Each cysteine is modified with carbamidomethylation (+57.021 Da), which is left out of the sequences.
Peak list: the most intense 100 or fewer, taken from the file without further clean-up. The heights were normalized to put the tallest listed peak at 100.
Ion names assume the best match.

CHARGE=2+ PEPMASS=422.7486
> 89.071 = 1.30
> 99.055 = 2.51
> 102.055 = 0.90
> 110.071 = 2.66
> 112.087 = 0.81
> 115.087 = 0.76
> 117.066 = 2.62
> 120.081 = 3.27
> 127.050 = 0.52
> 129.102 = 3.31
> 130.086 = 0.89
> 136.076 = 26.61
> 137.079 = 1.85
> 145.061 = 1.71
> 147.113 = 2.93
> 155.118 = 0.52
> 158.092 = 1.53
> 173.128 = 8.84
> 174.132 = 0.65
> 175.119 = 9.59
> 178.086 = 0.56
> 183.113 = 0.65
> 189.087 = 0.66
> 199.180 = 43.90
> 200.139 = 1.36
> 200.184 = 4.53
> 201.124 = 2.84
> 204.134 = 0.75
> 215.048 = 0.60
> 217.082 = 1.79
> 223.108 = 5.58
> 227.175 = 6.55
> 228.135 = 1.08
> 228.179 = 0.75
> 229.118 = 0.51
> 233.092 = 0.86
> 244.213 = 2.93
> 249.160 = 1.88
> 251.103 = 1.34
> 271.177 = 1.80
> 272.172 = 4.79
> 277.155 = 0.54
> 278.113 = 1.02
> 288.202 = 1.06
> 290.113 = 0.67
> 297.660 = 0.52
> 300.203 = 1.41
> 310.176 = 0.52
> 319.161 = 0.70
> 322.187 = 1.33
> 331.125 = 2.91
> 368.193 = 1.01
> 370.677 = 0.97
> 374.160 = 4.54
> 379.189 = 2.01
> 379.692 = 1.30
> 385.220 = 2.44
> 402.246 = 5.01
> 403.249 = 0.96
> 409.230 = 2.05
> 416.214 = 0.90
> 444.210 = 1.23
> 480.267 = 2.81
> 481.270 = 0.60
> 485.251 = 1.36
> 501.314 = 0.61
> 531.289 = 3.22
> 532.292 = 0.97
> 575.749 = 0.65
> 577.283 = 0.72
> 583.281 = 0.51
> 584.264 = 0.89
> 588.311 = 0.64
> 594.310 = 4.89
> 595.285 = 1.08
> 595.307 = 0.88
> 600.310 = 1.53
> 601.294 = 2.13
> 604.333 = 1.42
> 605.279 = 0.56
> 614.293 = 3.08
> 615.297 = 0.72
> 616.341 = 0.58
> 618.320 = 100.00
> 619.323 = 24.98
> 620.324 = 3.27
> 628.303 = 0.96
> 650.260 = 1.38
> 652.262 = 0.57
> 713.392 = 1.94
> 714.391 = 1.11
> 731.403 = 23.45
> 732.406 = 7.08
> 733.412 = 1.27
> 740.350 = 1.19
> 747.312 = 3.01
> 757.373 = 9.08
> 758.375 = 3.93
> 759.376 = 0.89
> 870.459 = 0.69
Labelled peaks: 175.119 (y1 +R), 288.202 (y2 +L), 402.246 (y3 +N), 531.289 (y4 +E), 618.320 (y5 +S), 731.403 (y6 +I), 227.175 (b2 +II), 158.092 (y1-NH3), 271.177 (y2-NH3), 385.220 (y3-NH3), 600.310 (y5-H2O), 601.294 (y5-NH3), 713.392 (y6-H2O), 199.180 (a2), 173.128 (internal IS-CO), 183.113 (internal IS-H2O), 189.087 (internal SE-CO), 200.139 (internal NL-CO), 201.124 (internal IS), 217.082 (internal SE), 228.135 (internal NL), 331.125 (internal SEN), 444.210 (internal ISEN), 102.055 (immonium E), 112.087 (immonium R-NH3), 174.132 (internal IS-CO iso1), 200.184 (a2 iso1), 228.179 (b2 iso1), 403.249 (y3 iso1), 532.292 (y4 iso1), 619.323 (y5 iso1), 620.324 (y5 iso2), 714.391 (y6-H2O iso1), 732.406 (y6 iso1), 733.412 (y6 iso2)
Top candidate: IISENLR
Certainty: 99%
Modified residues: none
Elemental formula: C36H65N11O12
Calculated monoisotopic mass: 843.4814 Da
Share of listed intensity explained: 67%
Bonds covered: 6 of 6
From protein: UDP-glucose:glycoprotein glucosyltransferase, putative (EHI_015280, C4M0W6)
Species: Entamoeba histolytica
Residues the ladder does not order: none
Likely interfering peptide: GSYSIYNAHPR, 3+, precursor 422.21. Ions: 145.061 (b2), 272.172 (y2), 409.230 (y3), 480.267 (y4), 594.310 (y5), 757.373 (y6), 870.459 (y7)

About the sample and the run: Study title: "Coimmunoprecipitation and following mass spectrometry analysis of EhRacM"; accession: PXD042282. The sample under study is from Entamoeba histolytica HM-1:IMSS. DSP crosslinking, anti-HA agarose immunoprecipitation, HA-peptide elution; SP3 cleanup, reduction/alkylation, on-bead trypsin digestion; nanoLC C18 reverse-phase, Orbitrap Fusion Lumos DDA with HCD; Mascot/Scaffold search. Sample details: strain: HM-1:IMSS; material: trophozoites; genotype: empty vector (pEhEx-HA mock); treatment: DSP crosslinking; medium: BIS medium; extract: anti-HA co-immunoprecipitation eluate. Protease: trypsin. Analysis was carried out on Orbitrap Fusion Lumos.